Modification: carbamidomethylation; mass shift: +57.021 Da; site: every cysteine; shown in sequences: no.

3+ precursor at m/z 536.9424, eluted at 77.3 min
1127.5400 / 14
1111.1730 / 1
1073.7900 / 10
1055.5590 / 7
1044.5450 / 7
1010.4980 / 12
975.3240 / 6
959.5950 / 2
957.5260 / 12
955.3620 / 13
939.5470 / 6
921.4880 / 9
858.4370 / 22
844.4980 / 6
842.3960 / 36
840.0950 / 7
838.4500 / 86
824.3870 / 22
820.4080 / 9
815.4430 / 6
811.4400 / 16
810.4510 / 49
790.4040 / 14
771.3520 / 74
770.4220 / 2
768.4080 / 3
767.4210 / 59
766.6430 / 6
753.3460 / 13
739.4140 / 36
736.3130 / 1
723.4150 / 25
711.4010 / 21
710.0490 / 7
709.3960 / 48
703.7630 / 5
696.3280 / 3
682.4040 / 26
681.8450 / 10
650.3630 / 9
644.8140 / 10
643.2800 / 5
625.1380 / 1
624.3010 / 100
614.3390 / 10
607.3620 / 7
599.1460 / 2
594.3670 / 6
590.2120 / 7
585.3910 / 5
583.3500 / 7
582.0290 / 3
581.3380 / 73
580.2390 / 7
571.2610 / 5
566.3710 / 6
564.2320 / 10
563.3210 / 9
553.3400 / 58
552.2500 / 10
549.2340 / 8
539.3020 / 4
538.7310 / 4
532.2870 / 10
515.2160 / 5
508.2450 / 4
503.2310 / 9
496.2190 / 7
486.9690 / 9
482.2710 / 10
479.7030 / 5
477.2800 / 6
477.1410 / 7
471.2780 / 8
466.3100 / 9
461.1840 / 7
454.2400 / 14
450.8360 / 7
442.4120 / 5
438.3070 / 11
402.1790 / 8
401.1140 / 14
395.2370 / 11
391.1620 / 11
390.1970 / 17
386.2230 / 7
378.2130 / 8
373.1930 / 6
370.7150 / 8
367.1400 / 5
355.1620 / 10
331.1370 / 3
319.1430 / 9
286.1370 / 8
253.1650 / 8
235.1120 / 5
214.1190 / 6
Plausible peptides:
#1 DLRPVWAFSFGGEK [90%]
Chemical formula: C76H109N19O20
Error: -2.6 ppm
Explained intensity: 45%
Backbone bonds with an ion: 6 of 13
What each peak is: 624.3010 y6+; 838.4500 b7+; 771.3520 y7+; 581.3380 b5+; 767.4210 b6+; 553.3400 a5+; 842.3960 y8+; 824.3870 y8-H2O+; 390.1970 y4+; 454.2400 int. PVWA; 1127.5400 y10+; 753.3460 y7-H2O+; 391.1620 int. FGGE; 681.8450 y12-H2O++; 482.2710 b4+; 466.3100 int. LRPV; 563.3210 b5-H2O+

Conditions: Proteins were cut into peptides with trypsin. Acquired on timsTOF Pro.